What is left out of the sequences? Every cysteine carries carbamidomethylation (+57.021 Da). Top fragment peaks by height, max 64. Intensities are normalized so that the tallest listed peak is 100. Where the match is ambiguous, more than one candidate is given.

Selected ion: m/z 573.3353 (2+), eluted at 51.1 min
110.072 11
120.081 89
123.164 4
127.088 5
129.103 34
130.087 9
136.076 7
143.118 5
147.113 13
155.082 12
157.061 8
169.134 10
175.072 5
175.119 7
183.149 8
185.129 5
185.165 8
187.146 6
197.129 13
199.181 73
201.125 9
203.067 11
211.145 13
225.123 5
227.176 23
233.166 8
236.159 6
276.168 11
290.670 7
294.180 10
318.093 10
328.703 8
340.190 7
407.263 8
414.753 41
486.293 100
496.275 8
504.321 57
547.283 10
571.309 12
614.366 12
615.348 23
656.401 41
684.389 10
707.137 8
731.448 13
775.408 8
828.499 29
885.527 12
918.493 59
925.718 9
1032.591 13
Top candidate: IFGPVQPLFK 0.90
Mods: none
Calculated monoisotopic mass: 1144.6645 Da
Share of listed intensity explained: 39%
Bonds covered: 8 of 9
Order not shown by the fragments: V5-Q6
Marked peaks:
| m/z | ion |
|---|---|
| 120.081 | imm F |
| 129.103 | y1-H2O |
| 130.087 | y1-NH3 |
| 147.113 | y1 |
| 233.166 | a2 |
| 294.180 | y2 |
| 407.263 | y3 |
| 414.753 | y7++ |
| 504.321 | y4 |
| 615.348 | y5-NH3 |
| 731.448 | y6 |
| 828.499 | y7 |
| 885.527 | y8 |
| 1032.591 | y9 |

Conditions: Taxon: Homo sapiens. Fragmentation | HCD.